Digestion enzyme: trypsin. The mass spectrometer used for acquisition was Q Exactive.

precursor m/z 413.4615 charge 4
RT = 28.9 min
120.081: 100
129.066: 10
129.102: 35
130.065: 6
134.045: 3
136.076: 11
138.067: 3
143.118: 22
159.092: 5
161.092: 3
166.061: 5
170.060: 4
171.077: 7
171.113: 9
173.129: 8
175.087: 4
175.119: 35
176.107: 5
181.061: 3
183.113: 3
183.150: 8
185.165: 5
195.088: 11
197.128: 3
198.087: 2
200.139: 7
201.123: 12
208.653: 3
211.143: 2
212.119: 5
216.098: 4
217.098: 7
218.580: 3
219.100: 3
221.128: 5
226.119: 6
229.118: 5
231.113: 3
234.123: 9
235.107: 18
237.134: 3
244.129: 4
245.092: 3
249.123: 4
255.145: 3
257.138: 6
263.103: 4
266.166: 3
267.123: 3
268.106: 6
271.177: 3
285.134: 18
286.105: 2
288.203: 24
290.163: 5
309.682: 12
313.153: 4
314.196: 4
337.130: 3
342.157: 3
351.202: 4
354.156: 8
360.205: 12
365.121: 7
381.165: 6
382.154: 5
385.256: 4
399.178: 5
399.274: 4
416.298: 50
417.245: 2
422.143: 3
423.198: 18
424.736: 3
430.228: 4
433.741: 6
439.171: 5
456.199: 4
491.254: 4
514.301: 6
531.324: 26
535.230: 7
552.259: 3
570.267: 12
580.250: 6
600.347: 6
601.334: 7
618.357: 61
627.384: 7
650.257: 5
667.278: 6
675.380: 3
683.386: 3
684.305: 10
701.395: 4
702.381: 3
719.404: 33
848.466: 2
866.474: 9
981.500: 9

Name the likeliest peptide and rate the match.
TNFHGLDFTSDKLR (confidence 99%)

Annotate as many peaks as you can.
ion	m/z
immonium F	120.081
y5	618.357
y3	416.298
y1	175.119
y6	719.404
y4	531.324
y2	288.203
int(GL-CO)	143.118
int(DF-CO)	235.107
int(HGLD)	423.198
int(FH)	285.134
int(LD-CO)	201.123
y5^2	309.682
y6^2	360.205
int(HG)	195.088
y7	866.474
int(GL)	171.113
y8	981.500
y5-NH3	601.334
y3-NH3^2	200.139
y4-NH3	514.301
y7^2	433.741
y5-H2O	600.347
int(FH-CO)	257.138
int(FT-CO)	221.128
int(LD)	229.118
int(NFH)	399.178
b2	216.098
y6-H2O	701.395
int(DK)	244.129
y8^2	491.254
y3-NH3	399.274
y6-H2O^2	351.202
y11^3	430.228
int(FT)	249.123
int(DF)	263.103
int(NFHG)	456.199
int(FHG)	342.157
y2-NH3	271.177
y4^2	266.166
y3^2	208.653
int(FT-H2O)	231.113
y6-NH3	702.381
y7-H2O^2	424.736
y7-H2O	848.466
b2-H2O	198.087

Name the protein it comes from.
Small ribosomal subunit protein eS1 (RPS1, A0A177DKQ3, Alternaria alternata), residues 97 to 110.

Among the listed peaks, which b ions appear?
b2.